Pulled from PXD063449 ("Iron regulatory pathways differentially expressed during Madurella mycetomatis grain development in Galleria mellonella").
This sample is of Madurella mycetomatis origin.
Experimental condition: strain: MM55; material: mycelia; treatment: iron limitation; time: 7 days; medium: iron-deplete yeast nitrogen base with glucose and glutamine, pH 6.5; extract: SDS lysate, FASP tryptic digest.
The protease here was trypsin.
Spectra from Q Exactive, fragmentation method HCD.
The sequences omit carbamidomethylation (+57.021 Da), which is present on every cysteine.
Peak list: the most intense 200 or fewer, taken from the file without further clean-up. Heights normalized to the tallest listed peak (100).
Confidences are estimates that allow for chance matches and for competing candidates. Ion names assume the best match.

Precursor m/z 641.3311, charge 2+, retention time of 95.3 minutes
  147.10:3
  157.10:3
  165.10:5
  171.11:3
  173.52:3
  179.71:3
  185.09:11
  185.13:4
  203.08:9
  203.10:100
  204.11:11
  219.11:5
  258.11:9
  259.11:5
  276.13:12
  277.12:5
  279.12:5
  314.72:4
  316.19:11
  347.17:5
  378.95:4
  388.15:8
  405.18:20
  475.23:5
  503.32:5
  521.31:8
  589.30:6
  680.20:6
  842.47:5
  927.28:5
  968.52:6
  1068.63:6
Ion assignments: 203.10 (y2) | 185.13 (b2) | 589.30 (b5) | 185.09 (y2-H2O) | 219.11 (int. AF) | 258.11 (int. QE) | 259.11 (int. EF-H2O) | 276.13 (int. FQ) | 277.12 (int. EF) | 279.12 (int. FM) | 347.17 (int. AFQ) | 405.18 (int. FQE) | 204.11 (y2 13C)
Possible peptides:
* LAFQEFMIVPS 70%